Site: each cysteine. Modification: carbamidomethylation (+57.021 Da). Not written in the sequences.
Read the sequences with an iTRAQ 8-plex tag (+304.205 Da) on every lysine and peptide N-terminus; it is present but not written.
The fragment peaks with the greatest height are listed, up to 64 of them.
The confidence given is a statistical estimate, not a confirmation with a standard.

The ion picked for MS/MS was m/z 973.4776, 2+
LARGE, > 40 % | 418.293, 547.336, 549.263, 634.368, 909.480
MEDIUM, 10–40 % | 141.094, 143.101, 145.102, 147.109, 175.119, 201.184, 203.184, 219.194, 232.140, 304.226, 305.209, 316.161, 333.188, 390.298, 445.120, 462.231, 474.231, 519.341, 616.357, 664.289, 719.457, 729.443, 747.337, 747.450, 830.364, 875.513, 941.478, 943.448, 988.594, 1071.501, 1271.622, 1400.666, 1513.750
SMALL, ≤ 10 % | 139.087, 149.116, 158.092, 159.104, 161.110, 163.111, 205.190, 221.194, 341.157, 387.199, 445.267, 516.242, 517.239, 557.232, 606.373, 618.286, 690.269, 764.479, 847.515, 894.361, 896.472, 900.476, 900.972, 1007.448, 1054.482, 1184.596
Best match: IESIQLM(ox)M(ox)DSETGR, 0.99
Elemental formula: C72[13C]7H136N21[15N]O30S2
Calculated monoisotopic mass: 1944.9439 Da
Precursor mass error: -1.7 ppm
Share of listed intensity explained: 57%
Bond coverage: 12 of 13
Source protein: RNA-binding protein 39 (Rbm39, Q5BJP4)
Explained peaks: y(1) (175.12), y(2) (232.14), y(3) (333.19), y(4) (462.23), y(5) (549.26), y(6) (664.29), b(1) (418.29), b(2) (547.34), b(3) (634.37), b(4) (747.45), b(5) (875.51), b(6) (988.59), y(1)-NH3 (158.09), y(3)-NH3 (316.16), y(7)-CH4SO (747.34), y(8)-CH4SO (894.36), y(9)-CH4SO (1007.45), b(3)-H2O (616.36), b(4)-H2O (729.44), a(1) (390.30), a(2) (519.34), a(3) (606.37), a(4) (719.46), a(5) (847.52), prec-CH4SO 2+ (941.48), intact tag (305.21)

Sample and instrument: The sample was sourced from Rattus rattus. Sample details: material: INS-1E insulinoma cells; strain: INS-1E. Peptides were produced with trypsin as the protease. Fragmentation: HCD; instrument: LTQ Orbitrap Velos.